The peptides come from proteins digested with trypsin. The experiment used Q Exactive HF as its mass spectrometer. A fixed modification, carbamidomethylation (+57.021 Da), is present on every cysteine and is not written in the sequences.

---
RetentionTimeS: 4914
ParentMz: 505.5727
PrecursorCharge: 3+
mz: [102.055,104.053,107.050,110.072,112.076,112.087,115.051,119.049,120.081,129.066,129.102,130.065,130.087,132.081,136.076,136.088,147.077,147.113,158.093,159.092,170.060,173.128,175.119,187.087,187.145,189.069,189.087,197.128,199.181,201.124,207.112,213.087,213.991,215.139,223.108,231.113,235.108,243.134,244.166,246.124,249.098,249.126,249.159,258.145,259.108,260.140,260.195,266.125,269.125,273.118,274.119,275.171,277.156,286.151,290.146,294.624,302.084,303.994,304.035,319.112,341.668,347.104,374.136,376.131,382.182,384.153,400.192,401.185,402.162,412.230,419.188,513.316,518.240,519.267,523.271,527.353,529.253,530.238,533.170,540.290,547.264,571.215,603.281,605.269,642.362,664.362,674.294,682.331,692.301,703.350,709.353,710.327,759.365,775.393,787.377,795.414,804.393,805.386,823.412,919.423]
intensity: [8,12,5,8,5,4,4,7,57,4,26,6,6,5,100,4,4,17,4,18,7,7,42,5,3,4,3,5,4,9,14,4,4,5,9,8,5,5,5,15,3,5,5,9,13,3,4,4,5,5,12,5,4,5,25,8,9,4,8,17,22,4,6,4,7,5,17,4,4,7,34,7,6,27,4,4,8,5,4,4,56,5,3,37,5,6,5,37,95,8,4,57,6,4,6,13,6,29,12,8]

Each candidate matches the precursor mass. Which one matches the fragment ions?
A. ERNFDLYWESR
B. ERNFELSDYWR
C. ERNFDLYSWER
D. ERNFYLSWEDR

D

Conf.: firm, 99%
Matched peaks: a1 at 102.055 | R-NH3 immonium at 112.087 | F immonium at 120.081 | Y immonium at 136.076 | y1-NH3 at 158.093 | W immonium at 159.092 | int. LS-CO at 173.128 | y1 at 175.119 | int. LS at 201.124 | int. SW-CO at 246.124 | int. YL-CO at 249.159 | b2-NH3 at 269.125 | y2-NH3 at 273.118 | int. SW at 274.119 | int. YL at 277.156 | b2 at 286.151 | y2 at 290.146 | y4-NH3^2 at 294.624 | b3-H2O at 382.182 | b3 at 400.192 | y3-NH3 at 402.162 | y3 at 419.188 | a4 at 519.267 | b4-H2O at 529.253 | b4-NH3 at 530.238 | b4 at 547.264 | y4 at 605.269 | y5-H2O at 674.294 | a5 at 682.331 | y5 at 692.301 | b5 at 710.327 | y6-H2O at 787.377 | a6 at 795.414 | y6 at 805.386 | b6 at 823.412